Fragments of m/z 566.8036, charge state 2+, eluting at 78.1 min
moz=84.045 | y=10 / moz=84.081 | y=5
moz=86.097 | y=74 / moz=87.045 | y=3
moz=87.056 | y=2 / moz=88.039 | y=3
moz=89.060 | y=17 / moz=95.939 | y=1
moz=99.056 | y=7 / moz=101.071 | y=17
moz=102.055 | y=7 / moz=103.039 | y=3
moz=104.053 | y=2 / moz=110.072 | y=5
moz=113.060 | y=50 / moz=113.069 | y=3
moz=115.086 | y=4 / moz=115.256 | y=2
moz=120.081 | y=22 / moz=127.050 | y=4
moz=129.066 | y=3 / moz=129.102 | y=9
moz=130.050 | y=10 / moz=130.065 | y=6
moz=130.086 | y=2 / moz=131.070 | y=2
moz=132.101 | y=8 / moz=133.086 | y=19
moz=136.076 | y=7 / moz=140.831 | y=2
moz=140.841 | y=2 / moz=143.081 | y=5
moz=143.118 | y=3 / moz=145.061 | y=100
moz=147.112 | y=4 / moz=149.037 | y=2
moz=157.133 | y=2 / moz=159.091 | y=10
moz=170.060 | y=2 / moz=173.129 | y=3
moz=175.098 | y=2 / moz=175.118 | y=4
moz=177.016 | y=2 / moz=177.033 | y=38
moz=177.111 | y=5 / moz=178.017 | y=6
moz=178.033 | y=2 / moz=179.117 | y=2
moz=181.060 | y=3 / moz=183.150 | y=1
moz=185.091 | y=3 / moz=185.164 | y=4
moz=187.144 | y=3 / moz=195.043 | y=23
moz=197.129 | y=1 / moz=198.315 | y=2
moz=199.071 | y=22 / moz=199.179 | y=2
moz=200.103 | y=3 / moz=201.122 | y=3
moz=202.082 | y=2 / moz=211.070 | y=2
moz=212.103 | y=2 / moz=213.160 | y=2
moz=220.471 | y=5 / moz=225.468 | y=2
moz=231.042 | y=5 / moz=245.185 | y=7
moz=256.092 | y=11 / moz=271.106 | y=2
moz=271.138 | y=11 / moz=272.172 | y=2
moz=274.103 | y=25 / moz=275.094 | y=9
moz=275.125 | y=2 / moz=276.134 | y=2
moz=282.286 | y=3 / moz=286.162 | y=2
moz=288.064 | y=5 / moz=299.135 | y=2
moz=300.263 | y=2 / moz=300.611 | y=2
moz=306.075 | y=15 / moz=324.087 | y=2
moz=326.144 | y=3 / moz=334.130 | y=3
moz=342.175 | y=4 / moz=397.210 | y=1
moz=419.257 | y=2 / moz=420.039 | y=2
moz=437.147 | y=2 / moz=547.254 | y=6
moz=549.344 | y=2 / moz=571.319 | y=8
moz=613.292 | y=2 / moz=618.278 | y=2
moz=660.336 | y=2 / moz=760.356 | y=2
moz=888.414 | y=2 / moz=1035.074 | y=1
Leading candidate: AAQAPSSFQLL
Estimated confidence: 75%
Ion assignments: imm(Q-NH3) at 84.045, imm(L/I) at 86.097, imm(Q) at 101.071, a2 at 115.086, imm(F) at 120.081, y1 at 132.101, b2 at 143.081, y2 at 245.185, b3 at 271.138, b4 at 342.175, b7 at 613.292, b8 at 760.356, b9 at 888.414

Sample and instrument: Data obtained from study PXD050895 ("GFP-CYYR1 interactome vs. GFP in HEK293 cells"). Organism(s): Homo sapiens. Sample details: strain: HEK293; material: cell lysate; extract: GFP-Trap affinity pull-down. The peptides come from proteins digested with trypsin. Fragment spectra were generated by HCD and measured on Q Exactive HF-X.